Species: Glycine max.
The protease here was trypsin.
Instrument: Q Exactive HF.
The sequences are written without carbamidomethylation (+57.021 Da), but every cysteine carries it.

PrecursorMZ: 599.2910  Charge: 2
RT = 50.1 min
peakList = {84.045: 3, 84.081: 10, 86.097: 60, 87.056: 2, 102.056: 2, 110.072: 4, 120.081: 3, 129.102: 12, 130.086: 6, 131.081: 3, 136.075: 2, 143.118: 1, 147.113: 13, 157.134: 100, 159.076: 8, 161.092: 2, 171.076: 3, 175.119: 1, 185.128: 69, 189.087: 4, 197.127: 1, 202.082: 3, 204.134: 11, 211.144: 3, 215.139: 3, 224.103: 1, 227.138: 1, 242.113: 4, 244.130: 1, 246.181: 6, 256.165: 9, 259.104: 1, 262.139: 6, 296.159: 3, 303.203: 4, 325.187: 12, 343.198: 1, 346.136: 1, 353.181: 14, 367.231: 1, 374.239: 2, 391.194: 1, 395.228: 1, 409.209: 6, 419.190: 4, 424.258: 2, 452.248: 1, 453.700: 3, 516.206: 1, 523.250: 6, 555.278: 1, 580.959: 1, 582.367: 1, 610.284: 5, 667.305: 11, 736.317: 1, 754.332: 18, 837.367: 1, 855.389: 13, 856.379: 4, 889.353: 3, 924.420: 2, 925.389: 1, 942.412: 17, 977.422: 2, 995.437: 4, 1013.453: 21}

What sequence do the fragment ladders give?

With a charge of 2+, the precursor at m/z 599.2910 amounts to 1196.567 Da as a neutral molecule.

Reading from the C-terminal end, the y series starts at water plus a proton (19.018):
y1 147.113: +128.095 = K
y2 262.139: +115.026 = D
y3 409.209: +147.070 = F
y4 523.250: +114.041 = N
y5 610.284: +87.034 = S
y6 667.305: +57.021 = G
y7 754.332: +87.027 = S
y8 855.389: +101.057 = T
y9 942.412: +87.023 = S
y10 1013.453: +71.041 = A
Step from the last y ion to MH+: 184.12 = a gap (could be A + L/I, in either order)

Beginning at a proton (1.007), read the b ions from the N-terminus:
b2 185.128: +184.121 = a gap (could be A + L/I, in either order)
b3 256.165: +71.037 = A
b4 343.198: +87.033 = S

These steps get as far as [184.121 Da]ASTSGSNFDK, leaving the gaps open.

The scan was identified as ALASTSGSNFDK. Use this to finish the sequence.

AL weighs 184.121, for the gap of 184.121.
Its calculated mass is 1196.567 Da, and the precursor gives 1196.567.

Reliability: very strong, 99%
Ions assigned:
147.113: y1
262.139: y2
409.209: y3
523.250: y4
610.284: y5
667.305: y6
754.332: y7
855.389: y8
942.412: y9
1013.453: y10
185.128: b2
256.165: b3
343.198: b4
129.102: y1-H2O
130.086: y1-NH3
244.130: y2-H2O
391.194: y3-H2O
736.317: y7-H2O
837.367: y8-H2O
419.190: y8-H2O^2+
925.389: y9-NH3
995.437: y10-H2O
325.187: b4-H2O
157.134: a2
131.081: AS-CO internal
159.076: AS internal
161.092: ST-CO internal
171.076: ST-H2O internal
189.087: ST internal
202.082: SN internal
259.104: GSN internal
346.136: SGSN internal
84.081: imm K-NH3
86.097: imm L/I
87.056: imm N
120.081: imm F